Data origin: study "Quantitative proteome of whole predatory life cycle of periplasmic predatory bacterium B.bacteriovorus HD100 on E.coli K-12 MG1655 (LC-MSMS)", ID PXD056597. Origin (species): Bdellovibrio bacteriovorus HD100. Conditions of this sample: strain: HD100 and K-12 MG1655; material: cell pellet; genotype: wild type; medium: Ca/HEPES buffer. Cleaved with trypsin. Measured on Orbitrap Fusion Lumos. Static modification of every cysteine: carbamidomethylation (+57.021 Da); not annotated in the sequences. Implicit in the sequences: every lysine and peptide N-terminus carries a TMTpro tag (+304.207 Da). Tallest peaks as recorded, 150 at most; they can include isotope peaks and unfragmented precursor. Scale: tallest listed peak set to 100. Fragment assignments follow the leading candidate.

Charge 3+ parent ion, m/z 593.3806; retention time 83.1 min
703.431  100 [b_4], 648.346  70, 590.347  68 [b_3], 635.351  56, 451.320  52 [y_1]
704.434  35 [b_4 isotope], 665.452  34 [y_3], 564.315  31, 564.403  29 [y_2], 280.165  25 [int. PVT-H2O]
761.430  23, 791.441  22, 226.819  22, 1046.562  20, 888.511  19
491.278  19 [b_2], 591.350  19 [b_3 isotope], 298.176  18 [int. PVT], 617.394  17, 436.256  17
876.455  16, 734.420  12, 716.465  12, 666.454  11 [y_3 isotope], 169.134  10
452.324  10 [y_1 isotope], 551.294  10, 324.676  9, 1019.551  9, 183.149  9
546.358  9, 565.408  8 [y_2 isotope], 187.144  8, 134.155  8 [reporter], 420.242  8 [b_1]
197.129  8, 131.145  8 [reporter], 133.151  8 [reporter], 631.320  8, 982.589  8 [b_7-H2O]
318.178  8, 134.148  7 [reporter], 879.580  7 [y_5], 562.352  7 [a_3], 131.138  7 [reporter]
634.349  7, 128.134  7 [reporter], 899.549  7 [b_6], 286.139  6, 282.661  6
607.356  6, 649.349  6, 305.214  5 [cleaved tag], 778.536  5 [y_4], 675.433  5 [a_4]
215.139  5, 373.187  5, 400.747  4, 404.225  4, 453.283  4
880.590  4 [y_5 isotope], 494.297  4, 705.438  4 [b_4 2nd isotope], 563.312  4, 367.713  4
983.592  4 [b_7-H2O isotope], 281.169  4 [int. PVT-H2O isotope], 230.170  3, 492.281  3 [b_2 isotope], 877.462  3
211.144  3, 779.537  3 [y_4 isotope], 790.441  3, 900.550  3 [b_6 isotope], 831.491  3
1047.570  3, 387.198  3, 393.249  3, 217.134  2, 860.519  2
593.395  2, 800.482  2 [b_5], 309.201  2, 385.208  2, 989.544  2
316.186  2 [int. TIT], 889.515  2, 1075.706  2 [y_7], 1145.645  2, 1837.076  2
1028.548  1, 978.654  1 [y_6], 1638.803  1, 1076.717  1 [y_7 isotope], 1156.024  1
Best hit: DAVIPVTITIK
P(correct): 0.99
Modifications: only the fixed ones; Molecular formula: C70[13C]14H146N14[15N]4O22; Calculated mass: 1777.1210 Da; Error: -0.6 ppm; Bonds covered: 10 of 10; Protein match: Membrane protein containing HD superfamily hydrolase domain (Bd1486, Q6MMY4); Position in protein: 303-313; Observed mass: 1777.120 Da; Residues the ladder does not order: none
Another precursor seems to contribute: MQAVGLDLPFQTR [z=3] - 404.225 is y_3, 551.294 is y_4, 564.315 is b_2, 635.351 is b_3, 648.346 is y_5, 734.420 is b_4, 761.430 is y_6, 791.441 is b_5, 876.455 is y_7, 989.544 is y_8, 1019.551 is b_7, 1046.562 is y_9